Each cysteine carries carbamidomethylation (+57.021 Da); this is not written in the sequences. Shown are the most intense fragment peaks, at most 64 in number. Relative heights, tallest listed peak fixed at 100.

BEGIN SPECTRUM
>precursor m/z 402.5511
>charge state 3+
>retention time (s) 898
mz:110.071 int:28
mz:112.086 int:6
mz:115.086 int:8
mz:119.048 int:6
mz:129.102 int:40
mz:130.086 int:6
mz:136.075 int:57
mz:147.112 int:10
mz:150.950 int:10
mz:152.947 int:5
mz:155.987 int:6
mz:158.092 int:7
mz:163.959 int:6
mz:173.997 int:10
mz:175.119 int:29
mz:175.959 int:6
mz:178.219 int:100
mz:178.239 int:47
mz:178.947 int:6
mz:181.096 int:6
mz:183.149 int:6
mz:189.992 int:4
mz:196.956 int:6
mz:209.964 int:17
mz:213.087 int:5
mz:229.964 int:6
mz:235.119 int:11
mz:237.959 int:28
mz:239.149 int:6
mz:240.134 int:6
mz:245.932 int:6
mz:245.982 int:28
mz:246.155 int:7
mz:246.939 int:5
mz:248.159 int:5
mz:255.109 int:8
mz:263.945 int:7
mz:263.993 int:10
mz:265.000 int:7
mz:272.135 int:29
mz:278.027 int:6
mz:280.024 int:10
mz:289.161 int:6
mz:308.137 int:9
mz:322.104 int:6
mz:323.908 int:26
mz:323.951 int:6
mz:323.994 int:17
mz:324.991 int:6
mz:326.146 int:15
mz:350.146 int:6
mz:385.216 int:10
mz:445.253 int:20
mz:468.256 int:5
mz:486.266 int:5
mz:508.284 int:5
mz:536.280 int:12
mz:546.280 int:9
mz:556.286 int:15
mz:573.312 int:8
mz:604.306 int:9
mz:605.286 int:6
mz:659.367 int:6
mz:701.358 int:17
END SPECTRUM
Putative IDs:
1. TSHPLPQGVNR [99%]
Modifications: none
Precursor error: +0.2 ppm
Matched intensity: 22%
Cleavages seen: 6 of 10
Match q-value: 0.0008
Observed mass: 1204.631 Da
Interpreted peaks: 110.071 Imm-H; 112.086 Imm-R-NH3; 158.092 y1-NH3; 175.119 y1; 272.135 y2-NH3; 289.161 y2; 308.137 b3-H2O; 326.146 b3; 445.253 y4; 508.284 a5; 536.280 b5; 556.286 y5-NH3; 573.312 y5

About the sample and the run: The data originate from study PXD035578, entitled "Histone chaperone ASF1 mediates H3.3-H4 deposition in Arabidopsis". Material from Arabidopsis thaliana was analysed. Experimental condition: strain: Col-0; method: IP-MS, 140 min gradient, Orbitrap. Peptides were generated by digestion with trypsin. Dissociation method: HCD.